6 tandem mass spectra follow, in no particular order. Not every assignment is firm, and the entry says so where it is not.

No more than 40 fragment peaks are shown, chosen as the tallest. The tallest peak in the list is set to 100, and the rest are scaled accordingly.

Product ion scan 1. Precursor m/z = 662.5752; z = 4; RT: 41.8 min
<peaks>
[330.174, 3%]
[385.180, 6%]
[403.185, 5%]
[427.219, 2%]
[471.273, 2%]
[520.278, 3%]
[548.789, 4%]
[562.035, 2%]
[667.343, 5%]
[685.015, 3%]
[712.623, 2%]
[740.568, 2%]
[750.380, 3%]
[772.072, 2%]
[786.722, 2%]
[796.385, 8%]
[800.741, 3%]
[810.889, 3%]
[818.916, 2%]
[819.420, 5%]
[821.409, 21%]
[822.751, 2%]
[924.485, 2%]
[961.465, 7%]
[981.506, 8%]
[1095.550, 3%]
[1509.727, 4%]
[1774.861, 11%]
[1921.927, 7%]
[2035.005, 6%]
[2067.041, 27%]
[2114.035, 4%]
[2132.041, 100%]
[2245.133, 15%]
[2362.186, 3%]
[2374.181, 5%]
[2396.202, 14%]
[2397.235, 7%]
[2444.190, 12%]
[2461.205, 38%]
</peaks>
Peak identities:
520.278: y3
667.343: y4
796.385: y5
924.485: y6
981.506: y7
1095.550: y8
1774.861: y13
961.465: y14++
2035.005: y15
2132.041: y16
2245.133: y17
2374.181: y18
2461.205: y19
403.185: b4
810.889: y12-NH3++
2114.035: y16-H2O
2444.190: y19-NH3
385.180: b4-H2O
471.273: int LPIM[+15.9949]
Sequences that fit:
1) SVSELPIM[+15.9949]HQDWLNGKEFK[+57.0215]C[+57.0215]R - fair

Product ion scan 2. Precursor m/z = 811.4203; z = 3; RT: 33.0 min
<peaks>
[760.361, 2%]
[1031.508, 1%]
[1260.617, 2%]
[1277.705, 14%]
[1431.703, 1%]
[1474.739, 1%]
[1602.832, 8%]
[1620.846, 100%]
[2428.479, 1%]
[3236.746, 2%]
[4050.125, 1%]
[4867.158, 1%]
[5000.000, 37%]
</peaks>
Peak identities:
760.361: y13++
1620.846: b15
1602.832: b15-H2O
Sequences that fit:
1) IVSESAVKPETKSYTYNGDLTK at M+2 - tentative

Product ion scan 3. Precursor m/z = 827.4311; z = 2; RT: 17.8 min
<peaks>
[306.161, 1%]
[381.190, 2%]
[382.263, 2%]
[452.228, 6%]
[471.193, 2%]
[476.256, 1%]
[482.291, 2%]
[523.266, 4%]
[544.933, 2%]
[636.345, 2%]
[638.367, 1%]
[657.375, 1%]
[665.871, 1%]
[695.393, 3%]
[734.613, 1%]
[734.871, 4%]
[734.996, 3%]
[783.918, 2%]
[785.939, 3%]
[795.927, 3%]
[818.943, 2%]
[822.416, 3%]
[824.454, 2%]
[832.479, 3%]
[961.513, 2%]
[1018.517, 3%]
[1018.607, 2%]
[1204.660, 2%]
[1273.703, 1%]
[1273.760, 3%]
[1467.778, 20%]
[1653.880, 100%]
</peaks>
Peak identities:
476.256: y4
961.513: y8
1018.517: y9
1273.703: y12
1467.778: y14
783.918: y15++
381.190: b4
452.228: b5
523.266: b6
636.345: b7
822.416: b9
306.161: b3-H2O
Sequences that fit:
1) SVHGAALGEKEVEATR - firm

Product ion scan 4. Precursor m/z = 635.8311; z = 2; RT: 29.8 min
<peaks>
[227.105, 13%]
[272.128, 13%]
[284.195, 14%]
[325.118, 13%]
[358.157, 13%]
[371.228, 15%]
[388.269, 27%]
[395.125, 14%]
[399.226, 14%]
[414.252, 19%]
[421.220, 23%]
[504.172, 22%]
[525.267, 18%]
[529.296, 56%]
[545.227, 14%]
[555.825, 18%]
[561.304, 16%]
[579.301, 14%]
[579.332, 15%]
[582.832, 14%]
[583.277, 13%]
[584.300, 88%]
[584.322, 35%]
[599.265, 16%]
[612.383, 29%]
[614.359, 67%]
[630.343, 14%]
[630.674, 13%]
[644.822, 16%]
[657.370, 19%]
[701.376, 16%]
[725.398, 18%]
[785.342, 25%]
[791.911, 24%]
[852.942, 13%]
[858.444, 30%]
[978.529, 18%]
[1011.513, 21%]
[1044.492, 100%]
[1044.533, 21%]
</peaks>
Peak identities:
614.359: y5
1044.492: y9
284.195: b3
1011.513: b9
371.228: y3-NH3
Sequences that fit:
1) LLGEDEPEKLQ - tentative

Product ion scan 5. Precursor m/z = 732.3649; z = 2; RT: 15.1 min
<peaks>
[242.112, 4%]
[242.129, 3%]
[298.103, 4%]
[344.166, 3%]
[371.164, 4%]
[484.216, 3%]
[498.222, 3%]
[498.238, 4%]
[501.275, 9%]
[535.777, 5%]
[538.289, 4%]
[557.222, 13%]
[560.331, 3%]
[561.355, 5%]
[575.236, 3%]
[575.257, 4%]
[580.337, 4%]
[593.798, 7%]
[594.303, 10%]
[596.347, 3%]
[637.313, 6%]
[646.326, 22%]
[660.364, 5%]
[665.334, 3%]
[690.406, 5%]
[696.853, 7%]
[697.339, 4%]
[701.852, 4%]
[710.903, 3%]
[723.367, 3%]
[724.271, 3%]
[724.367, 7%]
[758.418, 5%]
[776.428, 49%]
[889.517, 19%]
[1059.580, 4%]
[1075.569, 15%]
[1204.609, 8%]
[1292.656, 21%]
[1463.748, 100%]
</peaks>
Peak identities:
776.428: y6
889.517: y7
1075.569: y9
538.289: y9++
1204.609: y10
646.326: y11++
696.853: y12++
575.236: b6
758.418: y6-H2O
593.798: y10-H2O++
594.303: y10-NH3++
637.313: y11-H2O++
242.112: b3-H2O
371.164: b4-H2O
557.222: b6-H2O
723.367: parent-H2O++
Sequences that fit:
1) ATSEGEISEK[+57.0215]VEK - tentative
2) ATSEGEISE[+57.0215]KVEK - speculative
3) ATSEGEISEKVE[+57.0215]K - speculative
Localization is not certain.

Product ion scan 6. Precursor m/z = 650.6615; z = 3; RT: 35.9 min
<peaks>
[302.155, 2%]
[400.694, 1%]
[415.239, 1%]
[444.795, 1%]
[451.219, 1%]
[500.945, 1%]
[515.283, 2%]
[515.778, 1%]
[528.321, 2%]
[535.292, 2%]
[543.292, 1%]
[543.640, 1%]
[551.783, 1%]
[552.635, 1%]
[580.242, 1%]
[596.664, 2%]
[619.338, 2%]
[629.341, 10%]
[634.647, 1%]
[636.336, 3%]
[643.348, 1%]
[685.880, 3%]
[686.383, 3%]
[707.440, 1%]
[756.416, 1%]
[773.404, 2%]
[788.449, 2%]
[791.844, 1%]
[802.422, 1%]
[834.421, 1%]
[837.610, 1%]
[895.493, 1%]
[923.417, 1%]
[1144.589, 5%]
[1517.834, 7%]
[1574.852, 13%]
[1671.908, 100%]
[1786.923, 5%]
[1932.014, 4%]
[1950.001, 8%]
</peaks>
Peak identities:
535.292: y5
636.336: y6
773.404: y7
515.283: y9++
1144.589: y10
629.341: y11++
685.880: y12++
1517.834: y13
1574.852: y14
1671.908: y15
1786.923: y16
1950.001: parent
302.155: int PGF
415.239: int PGFL
686.383: y12++ M+1
Sequences that fit:
1) YDPGFLIDK[+57.0215]AHTATTSR - fair

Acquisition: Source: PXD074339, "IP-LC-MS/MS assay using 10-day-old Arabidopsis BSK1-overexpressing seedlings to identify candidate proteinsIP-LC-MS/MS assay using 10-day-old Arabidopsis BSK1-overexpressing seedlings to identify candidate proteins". Taxon: Arabidopsis thaliana. Sample details: material: seedlings; time: 10 days; extract: anti-GFP immunoprecipitation. Digested with trypsin. Instrument: timsTOF Pro (fragmentation by CID).